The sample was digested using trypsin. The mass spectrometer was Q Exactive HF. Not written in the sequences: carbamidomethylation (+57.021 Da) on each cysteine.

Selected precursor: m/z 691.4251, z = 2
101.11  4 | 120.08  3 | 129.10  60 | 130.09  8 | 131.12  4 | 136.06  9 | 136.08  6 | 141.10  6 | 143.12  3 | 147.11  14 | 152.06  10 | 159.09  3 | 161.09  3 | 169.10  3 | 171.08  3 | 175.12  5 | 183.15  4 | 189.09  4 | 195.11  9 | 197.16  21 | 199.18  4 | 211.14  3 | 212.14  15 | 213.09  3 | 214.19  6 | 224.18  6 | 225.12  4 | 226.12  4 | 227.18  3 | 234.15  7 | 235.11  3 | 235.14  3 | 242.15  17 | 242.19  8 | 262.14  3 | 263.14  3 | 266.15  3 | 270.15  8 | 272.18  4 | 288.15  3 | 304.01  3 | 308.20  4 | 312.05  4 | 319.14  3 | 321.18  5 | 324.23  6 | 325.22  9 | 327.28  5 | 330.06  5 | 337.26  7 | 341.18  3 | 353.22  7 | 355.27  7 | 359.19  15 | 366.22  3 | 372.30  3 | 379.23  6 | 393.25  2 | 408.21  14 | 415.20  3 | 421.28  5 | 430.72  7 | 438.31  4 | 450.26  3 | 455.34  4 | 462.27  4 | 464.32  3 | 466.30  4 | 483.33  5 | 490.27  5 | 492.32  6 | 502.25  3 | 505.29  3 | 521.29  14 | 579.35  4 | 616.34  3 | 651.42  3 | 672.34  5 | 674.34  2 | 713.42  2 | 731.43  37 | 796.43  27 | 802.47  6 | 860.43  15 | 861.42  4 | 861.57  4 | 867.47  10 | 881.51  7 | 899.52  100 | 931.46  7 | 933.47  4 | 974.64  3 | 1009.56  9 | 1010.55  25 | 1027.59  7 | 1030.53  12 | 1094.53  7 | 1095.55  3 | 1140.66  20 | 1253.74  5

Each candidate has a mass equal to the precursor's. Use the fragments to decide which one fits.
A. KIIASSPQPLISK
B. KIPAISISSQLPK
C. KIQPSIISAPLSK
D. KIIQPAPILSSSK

D

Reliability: secure, 99%
Fragment ions: y9 899.52, y1-18 129.10, y7 731.43, y10-17 1010.55, y11 1140.66, IQ internal 242.15, y5 521.29, y4 408.21, y1 147.11, y10-18 1009.56, LSS-18 internal 270.15, b2 242.19, y1-17 130.09, y9-18 881.51, b3 355.27, y2 234.15, y10 1027.59, b3-18 337.26, a2 214.19, PA-28 internal 141.10, PAPIL internal 492.32, y8 802.47, PIL internal 324.23, PAPI internal 379.23, b2-18 224.18, y12 1253.74, y3 321.18, a3 327.28, b4 483.33, PI-28 internal 183.15, II-28 internal 199.18, QP internal 226.12, a1 101.11, PAPILS internal 579.35, a4 455.34, b8 861.57, b4-17 466.30, II internal 227.18, y10-18^2 505.29, PI internal 211.14, y9^2 450.26, PA internal 169.10, LSS internal 288.15, PAP internal 266.15, b6 651.42, y7^2 366.22, b9 974.64, y7-18 713.42